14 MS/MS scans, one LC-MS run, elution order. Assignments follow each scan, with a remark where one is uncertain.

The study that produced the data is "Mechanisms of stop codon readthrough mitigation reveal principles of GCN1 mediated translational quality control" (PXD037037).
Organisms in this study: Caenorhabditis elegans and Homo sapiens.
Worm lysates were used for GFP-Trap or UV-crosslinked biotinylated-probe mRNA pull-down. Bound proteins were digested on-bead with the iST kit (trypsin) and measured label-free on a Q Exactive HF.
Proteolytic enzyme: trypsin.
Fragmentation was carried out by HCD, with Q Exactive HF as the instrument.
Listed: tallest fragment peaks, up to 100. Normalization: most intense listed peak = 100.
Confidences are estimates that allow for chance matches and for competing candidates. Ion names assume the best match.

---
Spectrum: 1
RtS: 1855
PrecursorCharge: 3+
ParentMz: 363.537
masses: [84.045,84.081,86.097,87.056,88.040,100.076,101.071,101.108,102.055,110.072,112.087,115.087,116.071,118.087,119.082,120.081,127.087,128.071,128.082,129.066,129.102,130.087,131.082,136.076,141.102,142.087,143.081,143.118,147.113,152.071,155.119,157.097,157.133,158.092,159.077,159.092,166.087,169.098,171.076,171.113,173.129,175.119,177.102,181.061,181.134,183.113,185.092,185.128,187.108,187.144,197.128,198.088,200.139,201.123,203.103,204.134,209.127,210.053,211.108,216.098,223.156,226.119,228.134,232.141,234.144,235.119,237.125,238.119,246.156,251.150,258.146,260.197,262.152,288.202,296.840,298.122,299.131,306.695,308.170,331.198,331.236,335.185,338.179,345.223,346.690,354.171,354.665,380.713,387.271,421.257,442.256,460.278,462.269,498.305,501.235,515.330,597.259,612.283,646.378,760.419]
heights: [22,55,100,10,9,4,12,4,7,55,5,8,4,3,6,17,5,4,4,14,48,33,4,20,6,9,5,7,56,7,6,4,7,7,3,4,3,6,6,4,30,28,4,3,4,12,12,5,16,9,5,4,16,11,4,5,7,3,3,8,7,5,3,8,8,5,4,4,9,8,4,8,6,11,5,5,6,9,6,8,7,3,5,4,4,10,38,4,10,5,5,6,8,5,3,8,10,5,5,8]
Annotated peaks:
147.11	y1+
260.20	y2+
331.24	y3+
460.28	y4+
646.38	y5+
760.42	y6+
380.71	y6++
216.10	b2+
129.10	y1-H2O+
130.09	y1-NH3+
198.09	b2-H2O+
501.24	int NK[+58.0055]EA
84.05	imm E-H2O
84.08	imm K-NH3
86.10	imm L/I
87.06	imm N
101.11	imm K
102.06	imm E
Best match: TNINK[+58.0055]EALK, 75%; or something unlisted, 25%

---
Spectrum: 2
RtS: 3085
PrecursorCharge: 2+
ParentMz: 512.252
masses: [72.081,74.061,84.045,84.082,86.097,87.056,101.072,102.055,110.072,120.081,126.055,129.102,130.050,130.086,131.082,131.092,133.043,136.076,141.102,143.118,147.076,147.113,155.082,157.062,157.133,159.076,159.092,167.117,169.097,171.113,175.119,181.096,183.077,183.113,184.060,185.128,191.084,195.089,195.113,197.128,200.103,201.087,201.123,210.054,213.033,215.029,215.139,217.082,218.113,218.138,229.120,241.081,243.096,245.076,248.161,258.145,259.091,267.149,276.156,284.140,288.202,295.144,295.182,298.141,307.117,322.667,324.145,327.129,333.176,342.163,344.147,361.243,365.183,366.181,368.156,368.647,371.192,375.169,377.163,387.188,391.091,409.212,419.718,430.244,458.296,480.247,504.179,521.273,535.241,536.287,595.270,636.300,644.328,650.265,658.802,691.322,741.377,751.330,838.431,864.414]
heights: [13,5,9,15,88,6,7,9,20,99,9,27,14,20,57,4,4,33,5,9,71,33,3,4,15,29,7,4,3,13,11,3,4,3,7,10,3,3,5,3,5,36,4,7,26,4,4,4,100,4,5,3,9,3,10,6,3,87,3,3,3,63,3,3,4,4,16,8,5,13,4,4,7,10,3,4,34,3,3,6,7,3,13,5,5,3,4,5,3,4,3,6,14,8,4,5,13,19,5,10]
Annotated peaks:
147.11	y1+
248.16	y2+
361.24	y3+
521.27	y4+
636.30	y5+
751.33	y6+
864.41	y7+
159.08	b2+
387.19	b4+
129.10	y1-H2O+
130.09	y1-NH3+
131.08	a2+
344.15	int LDD
375.17	int C[+57.0215]LT
391.09	int DDC[+57.0215]
504.18	int LDDC[+57.0215]
74.06	imm T
84.08	imm K-NH3
86.10	imm L/I
133.04	imm C(cam)
Best match: SALDDC[+57.0215]LTK isolated at M+1, 90%
Elemental formula: C41H71N11O17S
Order not shown by the fragments: S1-A2

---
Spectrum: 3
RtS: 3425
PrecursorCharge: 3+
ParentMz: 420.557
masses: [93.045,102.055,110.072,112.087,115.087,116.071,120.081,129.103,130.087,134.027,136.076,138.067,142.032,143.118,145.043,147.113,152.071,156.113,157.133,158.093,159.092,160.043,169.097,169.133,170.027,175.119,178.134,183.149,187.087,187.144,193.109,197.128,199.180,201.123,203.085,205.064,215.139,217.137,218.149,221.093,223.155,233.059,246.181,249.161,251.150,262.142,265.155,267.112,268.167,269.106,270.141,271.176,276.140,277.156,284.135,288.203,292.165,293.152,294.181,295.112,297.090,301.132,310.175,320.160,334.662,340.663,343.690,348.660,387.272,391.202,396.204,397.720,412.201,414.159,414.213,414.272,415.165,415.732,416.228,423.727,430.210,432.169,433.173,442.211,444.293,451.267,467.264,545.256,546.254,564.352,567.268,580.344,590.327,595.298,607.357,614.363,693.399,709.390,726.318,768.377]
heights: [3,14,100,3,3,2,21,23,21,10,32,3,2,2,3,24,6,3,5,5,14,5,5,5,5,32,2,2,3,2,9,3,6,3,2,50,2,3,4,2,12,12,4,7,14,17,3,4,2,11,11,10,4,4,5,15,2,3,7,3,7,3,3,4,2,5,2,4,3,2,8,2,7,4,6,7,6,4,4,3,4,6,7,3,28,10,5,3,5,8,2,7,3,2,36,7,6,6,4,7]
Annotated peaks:
175.12	y1+
288.20	y2+
451.27	y3+
564.35	y4+
693.40	y5+
423.73	y6++
251.15	b2+
414.21	b3+
567.27	b4+
284.14	b4++
348.66	b5++
158.09	y1-NH3+
271.18	y2-NH3+
396.20	b3-H2O+
223.16	a2+
430.21	int LYH[+15.9949]
102.06	imm E
110.07	imm H
112.09	imm R-NH3
136.08	imm Y
Best match: HLYH[+15.9949]ELYLR, 75%; or something unlisted, 25%

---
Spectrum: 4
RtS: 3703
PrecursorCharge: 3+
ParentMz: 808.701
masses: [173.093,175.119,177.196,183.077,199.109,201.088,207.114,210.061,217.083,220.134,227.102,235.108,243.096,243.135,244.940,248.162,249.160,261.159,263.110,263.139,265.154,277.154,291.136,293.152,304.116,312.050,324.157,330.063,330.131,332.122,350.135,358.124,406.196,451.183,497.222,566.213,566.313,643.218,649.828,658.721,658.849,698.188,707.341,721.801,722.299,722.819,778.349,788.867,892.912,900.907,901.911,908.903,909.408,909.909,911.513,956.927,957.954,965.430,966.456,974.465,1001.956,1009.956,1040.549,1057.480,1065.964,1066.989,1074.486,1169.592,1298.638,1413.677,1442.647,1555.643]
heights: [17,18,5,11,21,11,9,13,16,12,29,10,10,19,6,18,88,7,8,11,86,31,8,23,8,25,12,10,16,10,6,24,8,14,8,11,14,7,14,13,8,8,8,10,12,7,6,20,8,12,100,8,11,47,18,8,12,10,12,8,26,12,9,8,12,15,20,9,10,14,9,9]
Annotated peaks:
248.16	y2+
911.51	y7+
1040.55	y8+
1169.59	y9+
1298.64	y10+
649.83	y10++
1413.68	y11+
707.34	y11++
788.87	y12++
909.91	y14++
1009.96	y16++
1074.49	y17++
277.15	b2+
406.20	b3+
900.91	y14-H2O++
965.43	y15-H2O++
1065.96	y17-NH3++
249.16	a2+
330.13	int EAE
Best match: YLEAEP[+15.9949]EYDEEEHREQITK, 70%; or something unlisted, 30%

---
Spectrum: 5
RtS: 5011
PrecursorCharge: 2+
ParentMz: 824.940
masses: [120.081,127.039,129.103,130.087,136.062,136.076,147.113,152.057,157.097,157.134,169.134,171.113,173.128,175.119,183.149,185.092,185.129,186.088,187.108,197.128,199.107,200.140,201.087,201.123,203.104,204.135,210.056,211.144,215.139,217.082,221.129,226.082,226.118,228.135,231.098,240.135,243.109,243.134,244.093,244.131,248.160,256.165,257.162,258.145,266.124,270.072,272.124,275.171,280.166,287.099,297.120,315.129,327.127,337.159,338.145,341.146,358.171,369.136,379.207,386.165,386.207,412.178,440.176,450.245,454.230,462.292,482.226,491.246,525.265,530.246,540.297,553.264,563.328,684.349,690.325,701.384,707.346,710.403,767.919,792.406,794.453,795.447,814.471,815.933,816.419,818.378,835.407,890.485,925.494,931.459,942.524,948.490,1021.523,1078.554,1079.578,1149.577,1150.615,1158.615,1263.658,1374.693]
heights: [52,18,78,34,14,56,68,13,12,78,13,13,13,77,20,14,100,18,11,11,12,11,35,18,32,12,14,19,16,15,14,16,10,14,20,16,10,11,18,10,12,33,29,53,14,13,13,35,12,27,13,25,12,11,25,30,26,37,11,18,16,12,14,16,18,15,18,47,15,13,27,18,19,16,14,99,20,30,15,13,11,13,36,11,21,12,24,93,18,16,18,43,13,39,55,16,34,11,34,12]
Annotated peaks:
147.11	y1+
275.17	y2+
491.25	y4+
701.38	y6+
814.47	y7+
942.52	y8+
1079.58	y9+
540.30	y9++
1150.62	y10+
710.40	y13++
767.92	y14++
287.10	b3+
386.17	b4+
707.35	b7+
835.41	b8+
948.49	b9+
1158.62	b11+
1374.69	b13+
129.10	y1-H2O+
130.09	y1-NH3+
257.16	y2-H2O+
258.15	y2-NH3+
386.21	y3-H2O+
684.35	y6-NH3+
925.49	y8-NH3+
270.07	b3-NH3+
369.14	b4-NH3+
482.23	b5-NH3+
553.26	b6-NH3+
690.33	b7-NH3+
818.38	b8-NH3+
931.46	b9-NH3+
358.17	a4+
815.93	precursor-H2O++
816.42	precursor-NH3++
272.12	int N[+0.9840]GV
379.21	int HQL
450.25	int LAHQ
Best match: NN[+0.9840]GVLAHQLPISEQK, 99%
Elemental formula: C71H117N21O24
Order not shown by the fragments: P10-I11, S12-E13

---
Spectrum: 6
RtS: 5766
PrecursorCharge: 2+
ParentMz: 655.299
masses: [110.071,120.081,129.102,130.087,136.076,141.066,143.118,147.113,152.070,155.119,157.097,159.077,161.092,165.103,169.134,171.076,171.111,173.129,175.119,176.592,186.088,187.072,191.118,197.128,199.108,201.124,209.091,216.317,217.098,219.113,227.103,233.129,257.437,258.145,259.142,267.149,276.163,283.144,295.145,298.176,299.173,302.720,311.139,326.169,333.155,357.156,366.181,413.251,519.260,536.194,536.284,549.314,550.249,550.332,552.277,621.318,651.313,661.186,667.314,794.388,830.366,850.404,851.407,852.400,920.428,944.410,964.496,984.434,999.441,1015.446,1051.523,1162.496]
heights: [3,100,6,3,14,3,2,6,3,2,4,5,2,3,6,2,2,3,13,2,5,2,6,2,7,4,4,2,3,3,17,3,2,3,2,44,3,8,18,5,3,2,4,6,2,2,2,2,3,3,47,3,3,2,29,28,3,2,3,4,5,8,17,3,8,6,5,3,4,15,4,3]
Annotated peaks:
175.12	y1+
276.16	y2+
552.28	y4+
830.37	y6+
944.41	y7+
1015.45	y8+
295.15	b2+
366.18	b3+
259.14	y2-NH3+
267.15	a2+
186.09	int AN
191.12	int FA-CO
219.11	int FA
333.16	int FAN
120.08	imm F
136.08	imm Y
Best match: FFANYDP[+15.9949]YTR, 40%; or something unlisted, 60%

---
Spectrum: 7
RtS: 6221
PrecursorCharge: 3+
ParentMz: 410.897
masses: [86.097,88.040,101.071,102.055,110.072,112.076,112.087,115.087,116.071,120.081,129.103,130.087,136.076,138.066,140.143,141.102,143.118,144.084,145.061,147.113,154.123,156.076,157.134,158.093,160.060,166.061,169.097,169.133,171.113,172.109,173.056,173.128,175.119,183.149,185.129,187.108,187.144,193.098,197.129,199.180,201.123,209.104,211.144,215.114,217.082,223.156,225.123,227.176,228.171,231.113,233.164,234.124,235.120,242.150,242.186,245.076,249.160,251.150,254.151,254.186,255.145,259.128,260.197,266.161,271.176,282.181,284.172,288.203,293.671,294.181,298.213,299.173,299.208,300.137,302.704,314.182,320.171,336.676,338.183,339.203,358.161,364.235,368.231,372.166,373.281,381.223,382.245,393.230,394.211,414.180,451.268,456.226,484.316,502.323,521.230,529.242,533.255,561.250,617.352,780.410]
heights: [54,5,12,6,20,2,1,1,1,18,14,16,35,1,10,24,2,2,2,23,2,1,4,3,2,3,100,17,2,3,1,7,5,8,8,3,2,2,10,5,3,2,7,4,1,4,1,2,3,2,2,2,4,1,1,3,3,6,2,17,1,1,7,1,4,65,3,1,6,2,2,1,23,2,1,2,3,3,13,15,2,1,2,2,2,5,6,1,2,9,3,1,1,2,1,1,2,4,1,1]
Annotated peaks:
147.11	y1+
260.20	y2+
373.28	y3+
187.14	y3++
502.32	y4+
617.35	y5+
780.41	y6+
201.12	b2+
338.18	b3+
451.27	b4+
129.10	y1-H2O+
130.09	y1-NH3+
242.19	y2-H2O+
484.32	y4-H2O+
320.17	b3-H2O+
173.13	a2+
358.16	int DEL
364.24	int LHI
529.24	int HIYD
86.10	imm L/I
88.04	imm D
102.06	imm E
110.07	imm H
136.08	imm Y
Best match: SLHIYDELIK, 99%
Elemental formula: C57H91N13O17
Order not shown by the fragments: S1-L2

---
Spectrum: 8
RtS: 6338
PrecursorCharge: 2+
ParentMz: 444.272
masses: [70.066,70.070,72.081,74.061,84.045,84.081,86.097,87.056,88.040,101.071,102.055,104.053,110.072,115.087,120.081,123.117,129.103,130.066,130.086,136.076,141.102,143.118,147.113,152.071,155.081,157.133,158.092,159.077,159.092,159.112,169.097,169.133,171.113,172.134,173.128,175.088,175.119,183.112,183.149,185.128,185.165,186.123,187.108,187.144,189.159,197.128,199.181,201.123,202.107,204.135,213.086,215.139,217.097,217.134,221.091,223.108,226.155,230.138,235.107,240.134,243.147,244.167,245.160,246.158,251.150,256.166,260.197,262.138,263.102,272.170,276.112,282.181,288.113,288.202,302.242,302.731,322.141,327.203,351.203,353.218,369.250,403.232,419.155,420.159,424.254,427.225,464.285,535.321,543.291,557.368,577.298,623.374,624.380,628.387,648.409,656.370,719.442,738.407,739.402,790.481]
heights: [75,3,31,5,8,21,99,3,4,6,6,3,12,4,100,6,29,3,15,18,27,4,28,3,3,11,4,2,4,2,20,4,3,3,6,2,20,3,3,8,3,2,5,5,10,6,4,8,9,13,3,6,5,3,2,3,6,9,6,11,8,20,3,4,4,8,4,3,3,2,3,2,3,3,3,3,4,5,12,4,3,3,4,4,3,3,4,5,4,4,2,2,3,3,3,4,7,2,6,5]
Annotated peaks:
147.11	y1+
204.14	y2+
351.20	y3+
464.29	y4+
535.32	y5+
648.41	y6+
719.44	y7+
790.48	y8+
169.10	b2+
240.13	b3+
353.22	b4+
424.25	b5+
129.10	y1-H2O+
130.09	y1-NH3+
186.12	y2-H2O+
187.11	y2-NH3+
141.10	a2+
157.13	int AL-CO
185.13	int AL
256.17	int AAL
327.20	int AALA
369.25	int ALAL
70.07	imm P
84.08	imm K-NH3
86.10	imm L/I
120.08	imm F
Best match: PAALALFGK, 99%
Elemental formula: C43H70N10O10
Order not shown by the fragments: none

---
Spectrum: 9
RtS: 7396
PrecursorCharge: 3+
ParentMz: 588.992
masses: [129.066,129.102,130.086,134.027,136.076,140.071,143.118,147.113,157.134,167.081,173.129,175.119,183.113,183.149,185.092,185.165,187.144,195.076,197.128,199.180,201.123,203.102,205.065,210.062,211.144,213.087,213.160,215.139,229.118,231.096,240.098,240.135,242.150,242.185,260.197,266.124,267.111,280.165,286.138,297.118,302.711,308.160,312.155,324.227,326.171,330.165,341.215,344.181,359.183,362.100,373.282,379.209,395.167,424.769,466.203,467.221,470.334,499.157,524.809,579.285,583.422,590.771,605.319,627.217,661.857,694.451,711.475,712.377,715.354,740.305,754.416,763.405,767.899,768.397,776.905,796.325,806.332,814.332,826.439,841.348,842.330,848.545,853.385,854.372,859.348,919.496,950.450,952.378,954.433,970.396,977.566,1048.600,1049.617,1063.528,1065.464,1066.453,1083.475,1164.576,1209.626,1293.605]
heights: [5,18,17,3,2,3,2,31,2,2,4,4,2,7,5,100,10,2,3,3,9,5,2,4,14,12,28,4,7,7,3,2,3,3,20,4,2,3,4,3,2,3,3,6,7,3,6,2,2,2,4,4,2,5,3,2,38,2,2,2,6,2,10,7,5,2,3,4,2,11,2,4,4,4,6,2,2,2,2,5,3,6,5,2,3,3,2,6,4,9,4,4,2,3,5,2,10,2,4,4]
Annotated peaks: none
Best match: none found

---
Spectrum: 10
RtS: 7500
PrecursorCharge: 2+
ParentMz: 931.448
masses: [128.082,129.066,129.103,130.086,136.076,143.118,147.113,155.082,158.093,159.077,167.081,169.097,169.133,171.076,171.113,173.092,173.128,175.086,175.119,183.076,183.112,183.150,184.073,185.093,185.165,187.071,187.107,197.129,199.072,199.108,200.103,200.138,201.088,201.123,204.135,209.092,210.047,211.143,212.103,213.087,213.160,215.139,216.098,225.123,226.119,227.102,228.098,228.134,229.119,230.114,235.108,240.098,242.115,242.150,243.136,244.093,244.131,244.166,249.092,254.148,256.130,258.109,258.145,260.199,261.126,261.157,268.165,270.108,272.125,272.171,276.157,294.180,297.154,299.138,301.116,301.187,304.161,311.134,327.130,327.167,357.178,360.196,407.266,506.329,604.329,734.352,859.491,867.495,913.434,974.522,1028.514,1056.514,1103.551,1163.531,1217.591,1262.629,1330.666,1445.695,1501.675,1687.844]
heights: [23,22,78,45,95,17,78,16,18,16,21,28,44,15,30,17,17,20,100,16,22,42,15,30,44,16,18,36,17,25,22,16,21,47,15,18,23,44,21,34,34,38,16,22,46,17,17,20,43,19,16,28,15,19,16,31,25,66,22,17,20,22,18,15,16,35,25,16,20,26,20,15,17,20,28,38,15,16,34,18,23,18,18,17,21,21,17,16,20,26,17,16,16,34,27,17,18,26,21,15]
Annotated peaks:
175.12	y1+
304.16	y2+
859.49	y7+
974.52	y8+
1103.55	y9+
1217.59	y10+
1330.67	y11+
1445.70	y12+
158.09	y1-NH3+
213.09	b2-H2O+
270.11	b3-H2O+
327.13	b4-H2O+
Best match: ETGGADLNEDDLTLLER isolated at M+1, 90%
Elemental formula: C76H125N21O33
Order not shown by the fragments: E1-A5, D11-L15

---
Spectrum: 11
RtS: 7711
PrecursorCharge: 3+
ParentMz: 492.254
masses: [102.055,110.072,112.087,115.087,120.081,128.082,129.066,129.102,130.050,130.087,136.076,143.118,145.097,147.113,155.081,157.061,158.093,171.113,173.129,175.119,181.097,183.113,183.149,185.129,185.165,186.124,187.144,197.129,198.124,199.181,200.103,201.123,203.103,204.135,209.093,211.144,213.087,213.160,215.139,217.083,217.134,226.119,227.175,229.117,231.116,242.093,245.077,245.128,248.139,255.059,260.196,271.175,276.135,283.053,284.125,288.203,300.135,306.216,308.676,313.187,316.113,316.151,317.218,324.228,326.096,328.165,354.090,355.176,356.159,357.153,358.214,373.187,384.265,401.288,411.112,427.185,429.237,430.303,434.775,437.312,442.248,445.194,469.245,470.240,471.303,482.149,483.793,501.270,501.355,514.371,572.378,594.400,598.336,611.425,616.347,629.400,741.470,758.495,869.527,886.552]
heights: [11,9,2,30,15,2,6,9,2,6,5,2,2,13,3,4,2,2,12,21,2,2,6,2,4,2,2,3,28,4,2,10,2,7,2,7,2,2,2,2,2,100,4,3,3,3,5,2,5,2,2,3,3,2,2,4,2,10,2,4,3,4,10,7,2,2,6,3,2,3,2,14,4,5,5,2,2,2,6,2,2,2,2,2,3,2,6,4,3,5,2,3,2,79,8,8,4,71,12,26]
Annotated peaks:
147.11	y1+
260.20	y2+
317.22	y3+
616.35	y5+
308.68	y5++
201.12	b2+
429.24	b4+
129.10	y1-H2O+
130.09	y1-NH3+
183.11	b2-H2O+
173.13	a2+
102.06	imm E
Best match: ISLDEATEPW[+15.9949]GIK, 30%; or ISLDEATEP[+15.9949]WGIK, 10%; or something unlisted, 60%
These differ only in where the modification sits.

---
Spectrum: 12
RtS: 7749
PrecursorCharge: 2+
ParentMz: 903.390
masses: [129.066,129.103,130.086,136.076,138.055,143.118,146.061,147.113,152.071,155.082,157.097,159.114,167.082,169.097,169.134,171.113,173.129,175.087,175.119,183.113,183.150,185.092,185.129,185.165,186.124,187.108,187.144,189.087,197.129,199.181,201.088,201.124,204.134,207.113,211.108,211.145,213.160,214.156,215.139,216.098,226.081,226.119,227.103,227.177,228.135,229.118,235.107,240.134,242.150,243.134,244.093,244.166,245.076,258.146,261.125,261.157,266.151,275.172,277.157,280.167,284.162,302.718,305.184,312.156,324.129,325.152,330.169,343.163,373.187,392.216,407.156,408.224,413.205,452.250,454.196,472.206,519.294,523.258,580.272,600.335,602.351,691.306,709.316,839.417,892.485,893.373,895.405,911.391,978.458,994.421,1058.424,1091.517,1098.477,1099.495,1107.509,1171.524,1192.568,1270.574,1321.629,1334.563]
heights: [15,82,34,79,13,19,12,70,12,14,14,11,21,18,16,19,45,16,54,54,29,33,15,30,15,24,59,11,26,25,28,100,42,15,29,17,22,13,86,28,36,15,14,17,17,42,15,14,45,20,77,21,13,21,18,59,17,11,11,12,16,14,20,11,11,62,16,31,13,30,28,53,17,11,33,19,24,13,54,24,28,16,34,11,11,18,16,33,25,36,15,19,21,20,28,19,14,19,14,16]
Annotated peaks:
147.11	y1+
204.13	y2+
261.16	y3+
408.22	y4+
523.26	y5+
580.27	y6+
709.32	y7+
895.41	y8+
1058.42	y9+
1171.52	y10+
1334.56	y11+
229.12	b2+
343.16	b3+
472.21	b4+
911.39	b7+
129.10	y1-H2O+
130.09	y1-NH3+
186.12	y2-H2O+
187.11	y2-NH3+
691.31	y7-H2O+
211.11	b2-H2O+
325.15	b3-H2O+
454.20	b4-H2O+
893.37	b7-H2O+
201.12	a2+
407.16	int NEY
136.08	imm Y
Best match: EVNEYLM[+31.9898]WEGDFGGK, 90%
Elemental formula: C80H112N18O28S
Order not shown by the fragments: E1-V2

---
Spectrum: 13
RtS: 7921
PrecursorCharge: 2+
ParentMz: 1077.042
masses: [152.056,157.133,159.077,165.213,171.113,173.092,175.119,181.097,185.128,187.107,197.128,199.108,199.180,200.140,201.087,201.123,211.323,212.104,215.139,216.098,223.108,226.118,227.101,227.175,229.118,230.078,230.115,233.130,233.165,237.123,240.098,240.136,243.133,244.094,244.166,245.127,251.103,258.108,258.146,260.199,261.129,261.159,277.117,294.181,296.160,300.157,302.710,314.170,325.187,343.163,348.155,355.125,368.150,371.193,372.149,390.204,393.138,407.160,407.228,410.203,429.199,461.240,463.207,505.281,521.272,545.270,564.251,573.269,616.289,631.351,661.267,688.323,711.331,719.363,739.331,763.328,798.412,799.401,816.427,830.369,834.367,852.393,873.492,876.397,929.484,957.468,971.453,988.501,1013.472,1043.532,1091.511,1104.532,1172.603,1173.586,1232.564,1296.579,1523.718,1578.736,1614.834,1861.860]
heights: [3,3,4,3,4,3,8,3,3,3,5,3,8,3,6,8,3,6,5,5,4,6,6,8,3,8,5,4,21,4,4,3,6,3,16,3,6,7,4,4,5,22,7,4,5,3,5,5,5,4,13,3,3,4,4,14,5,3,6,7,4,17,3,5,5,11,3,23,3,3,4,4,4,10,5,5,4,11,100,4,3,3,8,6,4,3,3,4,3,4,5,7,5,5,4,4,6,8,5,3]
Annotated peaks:
244.17	y2+
407.23	y3+
521.27	y4+
719.36	y6+
816.43	y7+
1172.60	y10+
1578.74	y13+
261.16	b2+
390.20	b3+
461.24	b4+
798.41	y7-H2O+
799.40	y7-NH3+
1091.51	b9-H2O+
233.17	a2+
296.16	int PPT
300.16	int AID
314.17	int EAI
325.19	int NIP
348.16	int FEA
372.15	int QEN
410.20	int PPTN
429.20	int EAID
573.27	int PPTNY
Best match: LFEAIDYQENIPPTNYPK isolated at M+1, 99%
Elemental formula: C100H146N22O31
Order not shown by the fragments: L1-F2, D6-Q8, E9-I11, P13-T14, P17-K18

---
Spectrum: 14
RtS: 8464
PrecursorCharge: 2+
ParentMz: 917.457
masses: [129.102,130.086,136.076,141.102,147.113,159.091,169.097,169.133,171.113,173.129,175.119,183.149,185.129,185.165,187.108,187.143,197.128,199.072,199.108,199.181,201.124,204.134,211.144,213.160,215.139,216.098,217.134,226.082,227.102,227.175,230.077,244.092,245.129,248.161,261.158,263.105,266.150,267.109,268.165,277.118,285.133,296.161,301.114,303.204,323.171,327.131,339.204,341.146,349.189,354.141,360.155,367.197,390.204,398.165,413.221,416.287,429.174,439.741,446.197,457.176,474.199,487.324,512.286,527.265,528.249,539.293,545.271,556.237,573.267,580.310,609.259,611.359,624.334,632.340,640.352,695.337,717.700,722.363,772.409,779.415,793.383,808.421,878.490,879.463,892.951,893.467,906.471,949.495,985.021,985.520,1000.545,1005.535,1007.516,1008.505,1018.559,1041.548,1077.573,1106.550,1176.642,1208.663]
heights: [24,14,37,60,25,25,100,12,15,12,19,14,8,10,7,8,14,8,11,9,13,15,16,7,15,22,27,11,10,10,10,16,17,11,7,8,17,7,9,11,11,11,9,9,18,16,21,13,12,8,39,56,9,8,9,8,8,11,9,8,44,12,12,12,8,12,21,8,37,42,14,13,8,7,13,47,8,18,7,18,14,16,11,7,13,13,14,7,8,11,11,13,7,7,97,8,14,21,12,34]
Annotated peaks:
147.11	y1+
248.16	y2+
580.31	y5+
695.34	y6+
808.42	y7+
1018.56	y9+
244.09	b2+
341.15	b3+
129.10	y1-H2O+
130.09	y1-NH3+
1000.55	y9-H2O+
226.08	b2-H2O+
216.10	a2+
Best match: NEPFDNVPLLN[+0.9840]GQFTK, 99%
Elemental formula: C83H124N20O27
Order not shown by the fragments: N1-E2, F4-V7, P8-L9, G12-F14